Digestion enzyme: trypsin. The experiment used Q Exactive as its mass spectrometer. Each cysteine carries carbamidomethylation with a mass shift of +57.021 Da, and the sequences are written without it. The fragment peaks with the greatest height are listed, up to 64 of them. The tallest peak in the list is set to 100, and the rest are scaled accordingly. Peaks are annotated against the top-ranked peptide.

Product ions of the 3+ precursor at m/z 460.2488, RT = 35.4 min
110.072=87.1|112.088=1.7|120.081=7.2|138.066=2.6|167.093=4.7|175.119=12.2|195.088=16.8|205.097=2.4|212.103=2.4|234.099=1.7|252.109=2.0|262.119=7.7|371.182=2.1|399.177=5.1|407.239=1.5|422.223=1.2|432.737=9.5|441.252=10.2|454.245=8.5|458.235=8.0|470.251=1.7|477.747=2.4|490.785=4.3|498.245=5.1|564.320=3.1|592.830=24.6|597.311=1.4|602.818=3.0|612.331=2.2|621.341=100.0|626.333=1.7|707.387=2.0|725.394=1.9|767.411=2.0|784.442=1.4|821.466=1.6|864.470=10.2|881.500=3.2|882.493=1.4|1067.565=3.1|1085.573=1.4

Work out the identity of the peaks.
Imm-H 110.072
Imm-R-NH3 112.088
Imm-F 120.081
a2 167.093
y1 175.119
b2 195.088
int(GF) 205.097
b3-H2O 234.099
b3 252.109
int(GGF) 262.119
a4 371.182
b4 399.177
y8-NH3++ 432.737
y8++ 441.252
parent-H2O+++ 454.245
y4 458.235
a5 470.251
y9++ 490.785
b5 498.245
y10++ 564.320
y11++ 592.830
y5-NH3 597.311
b12++ 602.818
y12-H2O++ 612.331
y12++ 621.341
y7-NH3 767.411
y7 784.442
y8-NH3 864.470
y8 881.500

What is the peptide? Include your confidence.
HGGFVPGIRPGER
Confidence in the match: high, 99%

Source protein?
Protein translocase subunit SecY (secY, A0ABX6EII0, Methylocystis rosea), residues 350 to 362.

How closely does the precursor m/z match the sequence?
The calculated m/z is 460.2495, so the error is -1.4 ppm.

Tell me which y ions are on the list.
y1, y4, y7, y8, y9, y10, y11 and y12.

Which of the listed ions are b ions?
b2, b3, b4, b5 and b12.